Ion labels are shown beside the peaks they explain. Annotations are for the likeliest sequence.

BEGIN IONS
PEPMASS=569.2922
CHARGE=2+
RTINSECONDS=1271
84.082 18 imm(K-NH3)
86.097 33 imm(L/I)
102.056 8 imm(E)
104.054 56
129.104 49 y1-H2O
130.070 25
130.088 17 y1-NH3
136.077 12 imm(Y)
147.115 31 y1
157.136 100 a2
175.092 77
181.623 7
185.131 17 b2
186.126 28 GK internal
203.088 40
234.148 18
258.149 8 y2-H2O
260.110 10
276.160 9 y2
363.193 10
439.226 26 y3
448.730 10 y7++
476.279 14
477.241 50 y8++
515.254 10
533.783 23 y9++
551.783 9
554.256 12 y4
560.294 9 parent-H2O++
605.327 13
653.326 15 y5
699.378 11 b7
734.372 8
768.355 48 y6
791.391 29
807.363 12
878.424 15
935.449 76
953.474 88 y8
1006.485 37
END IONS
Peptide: AIGKDVDYEK
P(correct): 99%
Other contenders: n/a
Mods: none
Precursor mass error: -1.3 ppm
Bond coverage: 9 of 9
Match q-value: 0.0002
Neutral mass: 1136.570 Da
Stretches of unproven order: none

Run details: In terms of species, the sample is from Arabidopsis thaliana. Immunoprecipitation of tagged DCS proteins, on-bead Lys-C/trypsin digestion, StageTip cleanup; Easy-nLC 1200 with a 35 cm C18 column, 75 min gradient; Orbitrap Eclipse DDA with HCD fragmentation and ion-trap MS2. Conditions of this sample: genotype: DCS3 overexpression (HA tag); treatment: immunoprecipitation bait DCS3 (HA tag). Enzyme used for proteolysis: trypsin. Frag. method: HCD.